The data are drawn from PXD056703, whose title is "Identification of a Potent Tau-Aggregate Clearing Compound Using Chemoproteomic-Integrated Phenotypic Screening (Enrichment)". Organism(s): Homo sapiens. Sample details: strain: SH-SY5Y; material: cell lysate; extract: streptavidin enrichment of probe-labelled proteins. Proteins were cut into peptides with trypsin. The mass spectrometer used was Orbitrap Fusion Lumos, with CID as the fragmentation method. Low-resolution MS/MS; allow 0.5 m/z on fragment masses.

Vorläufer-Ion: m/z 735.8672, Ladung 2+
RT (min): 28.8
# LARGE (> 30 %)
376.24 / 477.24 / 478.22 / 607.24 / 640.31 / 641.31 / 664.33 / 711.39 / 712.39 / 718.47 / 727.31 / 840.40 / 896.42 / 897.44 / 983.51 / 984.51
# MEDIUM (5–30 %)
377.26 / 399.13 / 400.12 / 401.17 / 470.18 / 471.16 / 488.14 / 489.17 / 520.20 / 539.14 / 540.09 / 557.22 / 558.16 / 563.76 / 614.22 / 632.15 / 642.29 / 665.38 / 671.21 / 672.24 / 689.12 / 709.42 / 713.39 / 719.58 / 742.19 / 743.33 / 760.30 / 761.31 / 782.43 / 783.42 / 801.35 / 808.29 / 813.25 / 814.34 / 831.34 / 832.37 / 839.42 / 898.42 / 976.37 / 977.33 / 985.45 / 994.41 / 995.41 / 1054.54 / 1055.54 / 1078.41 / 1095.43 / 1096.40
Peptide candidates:
1. EESAASGGAAYTK[TMT6plex] (prob. 99%)
Elemental formula: C59[13C]4H100N15[15N]O24
Calculated monoisotopic mass: 1469.7201 Da
Precursor error: -0.2 ppm
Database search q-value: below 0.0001
Marked peaks: 376.24: y1, 399.13: b4-H2O, 470.18: b5-H2O, 477.24: y2, 488.14: b5, 557.22: b6-H2O, 607.24: y11 2+, 614.22: b7-H2O, 632.15: b7, 640.31: y3, 671.21: b8-H2O, 711.39: y4, 742.19: b9-H2O, 760.30: b9, 782.43: y5, 813.25: b10-H2O, 831.34: b10, 839.42: y6, 896.42: y7, 976.37: b11-H2O, 983.51: y8, 994.41: b11, 1054.54: y9, 1095.43: b12